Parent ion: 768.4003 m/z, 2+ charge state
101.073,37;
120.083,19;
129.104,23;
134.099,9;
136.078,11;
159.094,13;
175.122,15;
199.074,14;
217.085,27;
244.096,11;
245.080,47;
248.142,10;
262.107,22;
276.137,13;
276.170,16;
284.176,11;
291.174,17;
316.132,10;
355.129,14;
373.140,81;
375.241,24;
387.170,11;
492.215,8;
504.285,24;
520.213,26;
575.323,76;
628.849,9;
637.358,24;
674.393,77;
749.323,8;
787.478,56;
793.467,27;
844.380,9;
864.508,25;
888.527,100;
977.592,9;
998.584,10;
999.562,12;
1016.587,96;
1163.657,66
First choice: N[+0.9840]EQFQTLVAEVTR
Confidence: 98%
PTMs: deamidation on N1 | Calculated mass: 1534.7627 Da | Precursor mass error: +15.2 ppm | Bond coverage: 11 of 12 | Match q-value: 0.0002 | Protein's organism: Carnobacterium divergens | Observed mass: 1534.786 Da | Order taken from the database: N1-E2
Annotation: 175.122 = y1, 276.170 = y2, 375.241 = y3, 504.285 = y4, 575.323 = y5, 674.393 = y6, 787.478 = y7, 888.527 = y8, 1016.587 = y9, 1163.657 = y10, 245.080 = b2, 373.140 = b3, 520.213 = b4, 749.323 = b6, 998.584 = y9-H2O, 999.562 = y9-NH3, 637.358 = y11-H2O++, 355.129 = b3-H2O, 217.085 = a2, 492.215 = a4, 248.142 = int(QF-CO), 276.137 = int(QF), 101.073 = Imm-Q, 120.083 = Imm-F

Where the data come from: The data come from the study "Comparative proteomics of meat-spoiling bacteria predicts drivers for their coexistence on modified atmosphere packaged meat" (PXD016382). Sample conditions: material: bacterial cells; medium: meat simulation medium; time: exponential growth phase. enzyme=trypsin. For these measurements the instrument was Q Exactive HF-X and fragmentation was done by HCD.